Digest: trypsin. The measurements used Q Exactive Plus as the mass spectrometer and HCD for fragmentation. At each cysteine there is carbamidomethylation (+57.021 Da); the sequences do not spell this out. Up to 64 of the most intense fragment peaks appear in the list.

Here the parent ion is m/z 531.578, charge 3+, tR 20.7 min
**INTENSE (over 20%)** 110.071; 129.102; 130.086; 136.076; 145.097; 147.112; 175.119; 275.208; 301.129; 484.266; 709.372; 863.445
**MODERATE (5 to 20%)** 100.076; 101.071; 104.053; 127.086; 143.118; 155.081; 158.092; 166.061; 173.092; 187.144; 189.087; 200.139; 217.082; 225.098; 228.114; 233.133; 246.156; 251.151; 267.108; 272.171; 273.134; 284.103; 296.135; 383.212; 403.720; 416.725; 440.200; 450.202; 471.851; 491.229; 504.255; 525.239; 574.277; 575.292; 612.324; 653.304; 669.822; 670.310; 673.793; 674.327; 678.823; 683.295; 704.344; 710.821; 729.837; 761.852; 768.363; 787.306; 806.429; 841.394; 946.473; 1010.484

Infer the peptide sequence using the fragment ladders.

The precursor, m/z 531.578 with charge state 3+, has neutral mass 1591.712 Da.

y-ion ladder, read starting at the C-terminus, from H2O plus a proton (19.018):
y1 175.119: +156.101 = R
y2 246.156: +71.037 = A
y3 383.212: +137.056 = H
y4 484.266: +101.054 = T
y5 612.324: +128.058 = Q
y6 709.372: +97.048 = P
y7 806.429: +97.057 = P
y8 863.445: +57.016 = G
y9 1010.484: +147.039 = M(+15.99)
Gap from the last y ion to MH+: 582.24 = residues not identified by this step

b series | from N-terminus | start H+ (1.007):
b2 173.092: +172.085 = possibly A + T (order not shown)
b 787.306: +614.214 = residues not identified by this step

Between the cleavages of b 173.092 and y 1010.484, by the precursor mass: 410.15 = residues not identified by this step

Sequence with mass gaps: [172.085][410.15]M(+15.99)GPPQTHAR.

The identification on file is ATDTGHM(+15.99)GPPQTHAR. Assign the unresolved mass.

172.085: AT, 172.085 by calculation
410.15: DTGH, 410.155 by calculation
The peptide's calculated mass is 1591.716 Da.

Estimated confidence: 0.99
Matched peaks:
101.071  Imm-Q
104.053  Imm-M
110.071  Imm-H
145.097  a(2)
155.081  b(2)-H2O
158.092  y(1)-NH3
173.092  b(2)
175.119  y(1)
246.156  y(2)
296.135  int. TGH
383.212  y(3)
403.720  y(7)++
484.266  y(4)
574.277  y(10)++
612.324  y(5)
653.304  y(12)++
678.823  y(13)-CH4SO++
709.372  y(6)
710.821  y(13)++
787.306  b(8)
806.429  y(7)
863.445  y(8)
1010.484  y(9)